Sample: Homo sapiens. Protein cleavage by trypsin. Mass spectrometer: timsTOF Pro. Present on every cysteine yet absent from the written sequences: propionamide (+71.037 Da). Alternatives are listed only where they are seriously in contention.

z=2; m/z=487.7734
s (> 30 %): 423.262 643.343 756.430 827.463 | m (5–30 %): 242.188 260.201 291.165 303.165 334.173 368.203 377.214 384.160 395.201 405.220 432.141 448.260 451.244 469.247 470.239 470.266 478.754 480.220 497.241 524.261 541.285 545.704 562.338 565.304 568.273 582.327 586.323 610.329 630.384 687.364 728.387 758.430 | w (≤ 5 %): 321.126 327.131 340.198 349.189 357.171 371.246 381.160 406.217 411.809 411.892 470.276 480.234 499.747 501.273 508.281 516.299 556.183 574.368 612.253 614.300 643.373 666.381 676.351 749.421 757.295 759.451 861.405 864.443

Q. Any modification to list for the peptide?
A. No, none.

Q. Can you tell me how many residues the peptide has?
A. Number of residues: 8.

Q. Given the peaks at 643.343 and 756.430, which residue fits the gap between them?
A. Observed 113.087, residue mass 113.084, matched to leucine or isoleucine (L/I).

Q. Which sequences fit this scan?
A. FAIGYYLK
ID confidence: 99%

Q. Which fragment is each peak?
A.
260.201 y2
423.262 y3
586.323 y4
643.343 y5
756.430 y6
827.463 y7
242.188 y2-H2O
327.131 int(YY)
334.173 int(IGY)
497.241 int(IGYY)

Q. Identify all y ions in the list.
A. y2, y3, y4, y5, y6 and y7.

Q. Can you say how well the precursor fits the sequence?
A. The mass error is +5.1 ppm, as the calculated m/z is 487.7709.

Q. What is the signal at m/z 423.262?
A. Ion: y3. m/z: 423.262. Corresponds to the last 3 residues (YLK), charge 1+.

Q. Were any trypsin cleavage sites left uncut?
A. None were missed.